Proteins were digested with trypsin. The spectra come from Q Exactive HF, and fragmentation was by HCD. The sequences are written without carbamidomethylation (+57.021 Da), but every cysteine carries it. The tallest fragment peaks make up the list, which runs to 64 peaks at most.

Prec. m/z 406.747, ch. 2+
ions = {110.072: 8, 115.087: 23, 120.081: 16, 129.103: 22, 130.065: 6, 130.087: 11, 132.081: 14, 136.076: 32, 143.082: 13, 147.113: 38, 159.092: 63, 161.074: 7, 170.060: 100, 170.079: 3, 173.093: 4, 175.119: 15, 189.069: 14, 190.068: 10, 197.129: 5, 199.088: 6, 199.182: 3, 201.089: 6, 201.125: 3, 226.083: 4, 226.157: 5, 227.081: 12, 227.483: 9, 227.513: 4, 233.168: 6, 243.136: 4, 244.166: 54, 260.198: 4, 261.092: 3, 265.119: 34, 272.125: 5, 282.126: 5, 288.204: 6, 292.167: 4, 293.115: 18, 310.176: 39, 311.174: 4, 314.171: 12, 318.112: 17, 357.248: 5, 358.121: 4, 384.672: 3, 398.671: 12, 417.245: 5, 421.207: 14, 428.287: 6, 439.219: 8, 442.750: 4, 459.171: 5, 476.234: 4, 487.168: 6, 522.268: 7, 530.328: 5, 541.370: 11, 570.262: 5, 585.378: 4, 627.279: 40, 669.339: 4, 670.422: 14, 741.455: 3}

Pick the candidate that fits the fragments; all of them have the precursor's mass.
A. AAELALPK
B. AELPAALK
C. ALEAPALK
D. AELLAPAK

A, peptide AAELALPK.

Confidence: 99%
Fragment assignments:
m/z 115.087: a(2)+
m/z 129.103: y(1)-H2O+
m/z 130.087: y(1)-NH3+
m/z 143.082: b(2)+
m/z 147.113: y(1)+
m/z 226.157: y(2)-H2O+
m/z 244.166: y(2)+
m/z 272.125: b(3)+
m/z 314.171: AEL internal
m/z 357.248: y(3)+
m/z 428.287: y(4)+
m/z 541.370: y(5)+
m/z 670.422: y(6)+
m/z 741.455: y(7)+